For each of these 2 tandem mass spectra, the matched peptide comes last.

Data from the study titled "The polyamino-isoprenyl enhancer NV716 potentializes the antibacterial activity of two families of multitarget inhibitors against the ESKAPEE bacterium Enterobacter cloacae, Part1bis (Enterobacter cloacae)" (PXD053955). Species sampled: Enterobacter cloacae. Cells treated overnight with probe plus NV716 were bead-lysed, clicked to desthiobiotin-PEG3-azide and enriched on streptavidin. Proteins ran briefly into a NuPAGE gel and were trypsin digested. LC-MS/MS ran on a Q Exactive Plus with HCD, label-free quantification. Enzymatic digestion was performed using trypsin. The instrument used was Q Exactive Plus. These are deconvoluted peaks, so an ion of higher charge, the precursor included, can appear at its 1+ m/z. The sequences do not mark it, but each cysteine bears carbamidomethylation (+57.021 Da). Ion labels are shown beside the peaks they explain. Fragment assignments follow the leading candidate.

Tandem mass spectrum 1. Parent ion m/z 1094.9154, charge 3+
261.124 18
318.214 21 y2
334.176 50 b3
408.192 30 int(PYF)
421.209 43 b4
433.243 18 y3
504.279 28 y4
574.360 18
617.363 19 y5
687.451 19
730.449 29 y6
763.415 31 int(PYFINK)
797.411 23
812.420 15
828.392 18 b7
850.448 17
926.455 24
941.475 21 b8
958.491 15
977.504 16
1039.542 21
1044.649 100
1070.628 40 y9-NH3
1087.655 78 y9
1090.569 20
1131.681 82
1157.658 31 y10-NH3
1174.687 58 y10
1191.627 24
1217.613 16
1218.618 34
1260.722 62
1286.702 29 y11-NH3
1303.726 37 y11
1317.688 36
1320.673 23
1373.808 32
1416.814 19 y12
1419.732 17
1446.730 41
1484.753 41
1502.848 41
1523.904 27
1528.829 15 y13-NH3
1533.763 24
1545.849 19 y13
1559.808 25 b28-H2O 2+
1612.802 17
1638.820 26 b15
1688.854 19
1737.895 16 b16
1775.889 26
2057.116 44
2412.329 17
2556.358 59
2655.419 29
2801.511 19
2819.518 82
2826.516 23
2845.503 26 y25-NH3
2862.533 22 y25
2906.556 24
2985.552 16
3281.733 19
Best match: GYLSPYFINKPETGAVELESPFILLADK[+43.0058]K (90%)
PTMs: carbamylation on K28 | Formula: C154H236N34O45 | Monoisotopic mass: 3281.7224 Da | Observed mass: 3281.724 Da

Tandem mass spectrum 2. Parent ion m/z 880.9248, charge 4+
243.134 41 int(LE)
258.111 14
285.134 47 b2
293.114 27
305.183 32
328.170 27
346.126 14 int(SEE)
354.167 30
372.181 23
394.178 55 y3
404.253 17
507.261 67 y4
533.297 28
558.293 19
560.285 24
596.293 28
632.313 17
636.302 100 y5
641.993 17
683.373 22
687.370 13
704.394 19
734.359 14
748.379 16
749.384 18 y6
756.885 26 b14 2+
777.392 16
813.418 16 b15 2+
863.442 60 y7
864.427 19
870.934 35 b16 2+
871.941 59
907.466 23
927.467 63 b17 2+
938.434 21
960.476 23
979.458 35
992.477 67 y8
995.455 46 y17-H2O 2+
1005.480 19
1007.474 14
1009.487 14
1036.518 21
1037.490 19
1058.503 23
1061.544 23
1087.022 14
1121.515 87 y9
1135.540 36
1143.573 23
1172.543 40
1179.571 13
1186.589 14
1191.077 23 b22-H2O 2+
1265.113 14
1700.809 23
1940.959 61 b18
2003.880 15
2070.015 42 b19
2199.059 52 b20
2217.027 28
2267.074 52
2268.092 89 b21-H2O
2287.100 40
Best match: HFAATGKPLFSSHMIDLSEESLEENIEICSK selected as M+1 (99%)
PTMs: only the fixed ones | Formula: C153H239N39O52S2 | Monoisotopic mass: 3518.6698 Da | Observed mass: 3519.670 Da (M+1 peak)